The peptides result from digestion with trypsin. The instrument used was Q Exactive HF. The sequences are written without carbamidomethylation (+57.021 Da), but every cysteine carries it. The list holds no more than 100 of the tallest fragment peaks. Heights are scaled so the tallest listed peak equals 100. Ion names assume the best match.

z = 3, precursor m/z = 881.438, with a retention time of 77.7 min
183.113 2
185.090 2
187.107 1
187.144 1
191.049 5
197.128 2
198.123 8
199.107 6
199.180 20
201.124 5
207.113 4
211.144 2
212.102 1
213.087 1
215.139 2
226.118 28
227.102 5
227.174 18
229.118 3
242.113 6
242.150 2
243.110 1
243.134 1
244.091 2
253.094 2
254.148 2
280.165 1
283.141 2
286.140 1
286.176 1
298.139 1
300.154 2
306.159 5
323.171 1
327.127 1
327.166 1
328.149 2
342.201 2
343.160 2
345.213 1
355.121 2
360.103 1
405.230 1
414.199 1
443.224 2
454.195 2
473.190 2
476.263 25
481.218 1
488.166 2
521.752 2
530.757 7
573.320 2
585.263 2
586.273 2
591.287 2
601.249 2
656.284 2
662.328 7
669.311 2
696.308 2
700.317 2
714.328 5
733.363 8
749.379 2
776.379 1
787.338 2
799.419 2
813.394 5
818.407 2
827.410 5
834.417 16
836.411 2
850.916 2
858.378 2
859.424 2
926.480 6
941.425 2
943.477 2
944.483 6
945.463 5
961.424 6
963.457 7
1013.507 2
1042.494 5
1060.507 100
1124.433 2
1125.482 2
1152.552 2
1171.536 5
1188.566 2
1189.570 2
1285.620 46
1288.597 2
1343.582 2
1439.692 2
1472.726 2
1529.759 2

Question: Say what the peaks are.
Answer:
ion	m/z
y(2)	306.159
y(3)	405.230
y(4)	476.263
y(5)	591.287
y(6)	662.328
y(7)	733.363
y(8)	834.417
y(9)	963.457
y(10)	1060.507
y(10)²⁺	530.757
y(11)	1188.566
y(12)	1285.620
b(2)	227.174
b(8)	827.410
b(9)	926.480
b(10)	1013.507
y(10)-H2O	1042.494
y(10)-H2O²⁺	521.752
y(11)-NH3	1171.536
y(11)-NH3²⁺	586.273
y(14)-H2O	1439.692
a(2)	199.180
a(8)	799.419
int VS	187.107
int PQ-CO	198.123
int TP	199.107
int LD-CO	201.124
int PQ	226.118
int PE	227.102
int LD	229.118
int DGA	244.091
int DAV	286.140
int PQP	323.171
int TPQ	327.166
int PET	328.149
int LLD	342.201
int DGAV	343.160
int DED	360.103
int LDED	473.190
y(11) M+1	1189.570

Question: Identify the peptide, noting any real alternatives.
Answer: LLLDEDGAVSATATPQPETAADAVMR (firm, 99%)

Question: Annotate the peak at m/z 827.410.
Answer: Identity of m/z 827.410: b(8) - the first 8 residues (LLLDEDGA), charge 1+.